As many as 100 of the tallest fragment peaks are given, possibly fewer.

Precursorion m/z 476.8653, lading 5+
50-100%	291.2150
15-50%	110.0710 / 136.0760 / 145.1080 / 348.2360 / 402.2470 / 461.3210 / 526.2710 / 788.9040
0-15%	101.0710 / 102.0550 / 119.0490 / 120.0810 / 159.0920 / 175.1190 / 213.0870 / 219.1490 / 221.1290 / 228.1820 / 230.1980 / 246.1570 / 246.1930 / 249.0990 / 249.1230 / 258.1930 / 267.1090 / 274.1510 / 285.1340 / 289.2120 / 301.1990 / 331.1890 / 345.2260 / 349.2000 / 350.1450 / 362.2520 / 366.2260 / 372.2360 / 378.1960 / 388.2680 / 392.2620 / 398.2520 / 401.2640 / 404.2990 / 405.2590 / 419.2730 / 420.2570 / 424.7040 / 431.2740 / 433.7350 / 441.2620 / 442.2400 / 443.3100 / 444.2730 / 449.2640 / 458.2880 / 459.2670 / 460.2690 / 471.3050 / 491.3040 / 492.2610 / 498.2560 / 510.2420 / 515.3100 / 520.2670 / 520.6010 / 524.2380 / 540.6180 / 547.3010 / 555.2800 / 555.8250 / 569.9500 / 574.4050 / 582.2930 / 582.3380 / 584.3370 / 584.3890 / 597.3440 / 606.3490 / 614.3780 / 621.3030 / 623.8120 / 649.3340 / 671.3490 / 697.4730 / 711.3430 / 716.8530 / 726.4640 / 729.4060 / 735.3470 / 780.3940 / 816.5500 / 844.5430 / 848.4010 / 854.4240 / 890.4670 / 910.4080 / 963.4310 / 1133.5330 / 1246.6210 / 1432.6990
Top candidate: (+144.10)-WLAVDHENVRPDMVLLGK(+144.10)
ID confidence: 99%
PTMs: an iTRAQ 4-plex tag on the N-terminus and an iTRAQ 4-plex tag on K18 | Calculated monoisotopic mass: 2379.2977 Da | Matched intensity: 50% | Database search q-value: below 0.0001 | Organism: Mus musculus | Order not shown by the fragments: V9-P11
Fragment matches:
* 102.06 = imm(E)
* 110.07 = imm(H)
* 145.11 = tag ion
* 159.09 = imm(W)
* 213.09 = int(PD)
* 249.10 = int(HE-H2O)
* 267.11 = int(HE)
* 291.22 = y1
* 331.19 = b1
* 348.24 = y2
* 433.74 = b6(2+)
* 443.31 = y3-H2O
* 444.27 = b2
* 460.27 = y7(2+)
* 461.32 = y3
* 498.26 = b7(2+)
* 515.31 = b3
* 526.27 = b12(3+)
* 555.28 = b8(2+)
* 569.95 = b13(3+)
* 574.41 = y4
* 614.38 = b4
* 729.41 = b5
* 780.39 = b12-NH3(2+)
* 788.90 = b12(2+)
* 854.42 = b13(2+)

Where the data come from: The sample was prepared from Mus musculus. The sample: material: sperm; itraq mix: Cmtm4 knockout and wild type. Digestion was done with trypsin. The instrument in this experiment was Q Exactive.